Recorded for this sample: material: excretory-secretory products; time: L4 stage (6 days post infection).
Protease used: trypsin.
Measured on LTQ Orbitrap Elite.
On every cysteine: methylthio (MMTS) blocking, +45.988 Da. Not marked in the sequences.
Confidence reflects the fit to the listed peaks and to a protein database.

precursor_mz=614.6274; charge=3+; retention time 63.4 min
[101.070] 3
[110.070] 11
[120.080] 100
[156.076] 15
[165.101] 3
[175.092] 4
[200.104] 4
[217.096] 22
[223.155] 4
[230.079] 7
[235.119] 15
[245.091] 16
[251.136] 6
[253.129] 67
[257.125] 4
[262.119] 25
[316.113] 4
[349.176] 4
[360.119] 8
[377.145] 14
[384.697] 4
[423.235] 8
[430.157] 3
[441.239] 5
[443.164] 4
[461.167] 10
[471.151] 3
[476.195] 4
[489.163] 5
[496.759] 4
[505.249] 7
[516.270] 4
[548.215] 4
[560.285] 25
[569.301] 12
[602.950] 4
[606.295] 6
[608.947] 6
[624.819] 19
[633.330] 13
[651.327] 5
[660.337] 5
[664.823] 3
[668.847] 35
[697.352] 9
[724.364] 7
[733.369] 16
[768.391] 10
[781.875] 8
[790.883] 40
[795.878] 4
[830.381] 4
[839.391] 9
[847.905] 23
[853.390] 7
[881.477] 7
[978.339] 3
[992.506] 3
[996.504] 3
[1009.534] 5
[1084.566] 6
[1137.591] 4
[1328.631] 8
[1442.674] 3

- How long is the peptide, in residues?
  It contains 16 residues.

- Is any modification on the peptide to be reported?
  No reportable modification.

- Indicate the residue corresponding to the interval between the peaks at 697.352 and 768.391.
  Gap 71.039: alanine (A), residue mass 71.037.

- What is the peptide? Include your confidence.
  FNDEAQQQLAHHGLPH (secure, 99%)

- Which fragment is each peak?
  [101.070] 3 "immonium Q"
[110.070] 11 "immonium H"
[120.080] 100 "immonium F"
[156.076] 15 "y1"
[165.101] 3 "?"
[175.092] 4 "?"
[200.104] 4 "int. AQ"
[217.096] 22 "?"
[223.155] 4 "?"
[230.079] 7 "int. ND"
[235.119] 15 "y2-H2O"
[245.091] 16 "b2-NH3"
[251.136] 6 "?"
[253.129] 67 "y2"
[257.125] 4 "int. QQ"
[262.119] 25 "b2"
[316.113] 4 "int. DEA"
[349.176] 4 "y6(2+)"
[360.119] 8 "b3-NH3"
[377.145] 14 "b3"
[384.697] 4 "y7(2+)"
[423.235] 8 "y4"
[430.157] 3 "int. NDEA"
[441.239] 5 "y8(2+)"
[443.164] 4 "?"
[461.167] 10 "?"
[471.151] 3 "?"
[476.195] 4 "?"
[489.163] 5 "b4-NH3"
[496.759] 4 "y9-NH3(2+)"
[505.249] 7 "?"
[516.270] 4 "?"
[548.215] 4 "?"
[560.285] 25 "?"
[569.301] 12 "y10(2+)"
[602.950] 4 "?"
[606.295] 6 "?"
[608.947] 6 "precursor-NH3(3+)"
[624.819] 19 "y11-NH3(2+)"
[633.330] 13 "y11(2+)"
[651.327] 5 "?"
[660.337] 5 "y12-NH3(2+)"
[664.823] 3 "?"
[668.847] 35 "y12(2+)"
[697.352] 9 "y6"
[724.364] 7 "y13-H2O(2+)"
[733.369] 16 "y13(2+)"
[768.391] 10 "y7"
[781.875] 8 "y14-H2O(2+)"
[790.883] 40 "y14(2+)"
[795.878] 4 "?"
[830.381] 4 "?"
[839.391] 9 "y15-NH3(2+)"
[847.905] 23 "y15(2+)"
[853.390] 7 "?"
[881.477] 7 "y8"
[978.339] 3 "?"
[992.506] 3 "y9-NH3"
[996.504] 3 "?"
[1009.534] 5 "y9"
[1084.566] 6 "?"
[1137.591] 4 "y10"
[1328.631] 8 "?"
[1442.674] 3 "?"

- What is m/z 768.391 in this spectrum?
  The signal at m/z 768.391 is annotated y7: the last 7 residues (AHHGLPH), charge 1+.

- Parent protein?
  Myoglobin-1 (myb-1, G3C8V8), residues 160 to 175.

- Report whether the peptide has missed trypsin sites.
  No missed cleavages.